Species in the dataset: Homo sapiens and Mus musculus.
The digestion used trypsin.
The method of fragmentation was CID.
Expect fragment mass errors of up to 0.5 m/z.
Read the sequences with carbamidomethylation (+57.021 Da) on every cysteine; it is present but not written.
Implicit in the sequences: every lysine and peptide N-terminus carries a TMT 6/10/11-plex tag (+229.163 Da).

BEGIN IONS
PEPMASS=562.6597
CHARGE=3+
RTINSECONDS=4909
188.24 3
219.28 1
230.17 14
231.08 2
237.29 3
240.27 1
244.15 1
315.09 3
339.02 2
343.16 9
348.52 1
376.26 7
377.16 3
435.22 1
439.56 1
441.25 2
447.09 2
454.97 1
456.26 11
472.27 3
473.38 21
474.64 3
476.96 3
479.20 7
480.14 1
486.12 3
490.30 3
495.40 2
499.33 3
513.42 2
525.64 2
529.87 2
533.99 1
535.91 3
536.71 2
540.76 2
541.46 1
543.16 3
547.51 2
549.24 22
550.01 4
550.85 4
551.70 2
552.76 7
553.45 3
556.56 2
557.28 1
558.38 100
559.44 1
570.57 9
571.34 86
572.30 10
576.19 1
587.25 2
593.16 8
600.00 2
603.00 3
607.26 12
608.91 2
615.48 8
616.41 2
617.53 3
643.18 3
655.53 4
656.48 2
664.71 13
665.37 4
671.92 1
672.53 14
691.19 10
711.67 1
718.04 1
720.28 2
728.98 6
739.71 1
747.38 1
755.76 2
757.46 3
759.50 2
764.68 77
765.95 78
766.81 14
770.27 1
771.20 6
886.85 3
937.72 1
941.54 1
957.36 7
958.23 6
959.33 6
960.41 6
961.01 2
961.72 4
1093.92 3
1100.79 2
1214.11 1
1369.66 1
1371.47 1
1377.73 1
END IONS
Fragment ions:
237.29  y2^2+
343.16  b1
456.26  b2
473.38  y2
550.85  b7^2+
593.16  b3
672.53  y9^2+
Plausible peptides:
  LLDASWYLPK + a sodium ion in place of a proton (+21.982 Da) (site open) 40%
Neutral mass: 1684.957 Da